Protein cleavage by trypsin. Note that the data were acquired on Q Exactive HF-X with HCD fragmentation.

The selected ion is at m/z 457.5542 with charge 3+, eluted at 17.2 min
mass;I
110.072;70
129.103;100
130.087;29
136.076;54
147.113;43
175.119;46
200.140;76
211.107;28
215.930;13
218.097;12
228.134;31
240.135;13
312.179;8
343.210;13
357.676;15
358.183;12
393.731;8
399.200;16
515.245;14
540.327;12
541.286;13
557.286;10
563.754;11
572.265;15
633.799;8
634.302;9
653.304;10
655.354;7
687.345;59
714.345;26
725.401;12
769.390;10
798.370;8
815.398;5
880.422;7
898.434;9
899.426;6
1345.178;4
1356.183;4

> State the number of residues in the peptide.
A total of 11 residues.

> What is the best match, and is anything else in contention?
NLNMENDHQKK
Confidence: 99%
Lower-ranked matches: none found

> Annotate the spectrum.
110.07	immonium H
129.10	y1-H2O
130.09	y1-NH3
147.11	y1
200.14	a2
211.11	b2-NH3
228.13	b2
515.25	y8 2+
540.33	y4
563.75	y9-NH3 2+
572.27	y9 2+
655.35	y5
769.39	y6
880.42	y7-H2O
898.43	y7